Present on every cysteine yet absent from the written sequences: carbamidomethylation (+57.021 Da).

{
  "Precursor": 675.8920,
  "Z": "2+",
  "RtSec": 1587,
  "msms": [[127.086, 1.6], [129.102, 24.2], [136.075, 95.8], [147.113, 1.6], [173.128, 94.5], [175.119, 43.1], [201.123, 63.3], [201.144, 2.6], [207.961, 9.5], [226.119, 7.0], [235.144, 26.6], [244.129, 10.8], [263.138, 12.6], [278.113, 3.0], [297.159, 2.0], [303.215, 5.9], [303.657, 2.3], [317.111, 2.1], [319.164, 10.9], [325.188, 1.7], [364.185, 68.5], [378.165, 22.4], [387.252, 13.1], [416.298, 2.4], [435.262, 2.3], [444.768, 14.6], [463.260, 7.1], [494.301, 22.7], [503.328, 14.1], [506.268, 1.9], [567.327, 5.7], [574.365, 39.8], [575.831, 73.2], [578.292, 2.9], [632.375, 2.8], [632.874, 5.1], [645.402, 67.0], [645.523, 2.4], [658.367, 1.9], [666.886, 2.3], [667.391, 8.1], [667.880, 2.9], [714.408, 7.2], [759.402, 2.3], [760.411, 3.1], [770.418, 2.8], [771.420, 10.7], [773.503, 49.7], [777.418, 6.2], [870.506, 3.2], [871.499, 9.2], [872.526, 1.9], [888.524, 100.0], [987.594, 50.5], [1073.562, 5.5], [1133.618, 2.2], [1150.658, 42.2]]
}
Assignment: SIYVDKAASLKR (secure, 99%)
Modifications: none
Formula: C60H103N17O18
Theoretical neutral mass: 1349.7667 Da
Source protein: Large ribosomal subunit protein uL22 (rplV, A0A081V0Y1)
Protein positions: 73-84
Order not fixed by the main ion series: none
Matched peaks:
- y1+, 175.119
- y2+, 303.215
- y3+, 416.298
- y4+, 503.328
- y5+, 574.365
- y6+, 645.402
- y7+, 773.503
- y7++, 387.252
- y8+, 888.524
- y8++, 444.768
- y9+, 987.594
- y9++, 494.301
- y10+, 1150.658
- y10++, 575.831
- y11++, 632.375
- b2+, 201.123
- b3+, 364.185
- b4+, 463.260
- b7+, 777.418
- y8-H2O+, 870.506
- y8-NH3+, 871.499
- y10-NH3+, 1133.618
- y10-NH3++, 567.327
- b7-H2O+, 759.402
- a2+, 173.128
- a4+, 435.262
- parent-H2O++, 666.886
- internal-YV-CO, 235.144
- internal-DK, 244.129
- internal-YV, 263.138
- internal-YVD, 378.165
- Y immonium, 136.075

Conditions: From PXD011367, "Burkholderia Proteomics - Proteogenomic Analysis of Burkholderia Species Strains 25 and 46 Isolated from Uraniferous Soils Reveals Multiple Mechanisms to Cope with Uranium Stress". Sample: Burkholderia sp. H5.7(2011). Sample details: strain: SRS-46; genome: SAMN08567954; material: cells; treatment: uranyl nitrate; dose: 1000 µM uranium; time: 1 day; medium: 4 M medium with 0.04% yeast extract. The proteins had been digested by trypsin. Acquired on Q Exactive.